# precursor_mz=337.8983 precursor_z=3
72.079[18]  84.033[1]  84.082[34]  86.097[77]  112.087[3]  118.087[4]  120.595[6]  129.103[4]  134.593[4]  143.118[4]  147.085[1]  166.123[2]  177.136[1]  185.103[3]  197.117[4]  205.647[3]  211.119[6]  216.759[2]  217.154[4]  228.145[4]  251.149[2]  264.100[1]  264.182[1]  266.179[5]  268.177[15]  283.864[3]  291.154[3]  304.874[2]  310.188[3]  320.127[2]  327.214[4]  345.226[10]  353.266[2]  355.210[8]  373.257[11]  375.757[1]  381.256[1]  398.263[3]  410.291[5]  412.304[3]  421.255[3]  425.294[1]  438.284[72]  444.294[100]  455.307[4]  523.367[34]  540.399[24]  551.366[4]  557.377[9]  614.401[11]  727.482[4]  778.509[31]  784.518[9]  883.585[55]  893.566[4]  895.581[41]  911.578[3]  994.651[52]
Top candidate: KRLGIARVV, probability 99%
Calculated mass: 1010.6713 Da; Mass error: +1.8 ppm; Backbone bonds with an ion: 8 of 8; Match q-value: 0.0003
Fragment assignments: [(72.08, "immonium V"), (84.08, "immonium K-NH3"), (86.10, "immonium L/I"), (112.09, "immonium R-NH3"), (118.09, "y1"), (134.59, "b2-NH3^2"), (217.15, "y2"), (228.15, "internal AR"), (268.18, "b2-NH3"), (327.21, "internal RLG"), (373.26, "y3"), (381.26, "b3-NH3"), (398.26, "b7^2"), (438.28, "b4-NH3"), (444.29, "y4"), (455.31, "b4"), (551.37, "b5-NH3"), (557.38, "y5"), (614.40, "y6"), (727.48, "y7"), (778.51, "b7-NH3"), (883.59, "y8")]

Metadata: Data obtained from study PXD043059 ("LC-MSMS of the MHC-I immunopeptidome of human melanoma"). Material from Homo sapiens was analysed. Conditions of this sample: extract: MHC class I immunoprecipitated peptides. Protease digestion: not performed. Acquisition was done on orbitrap.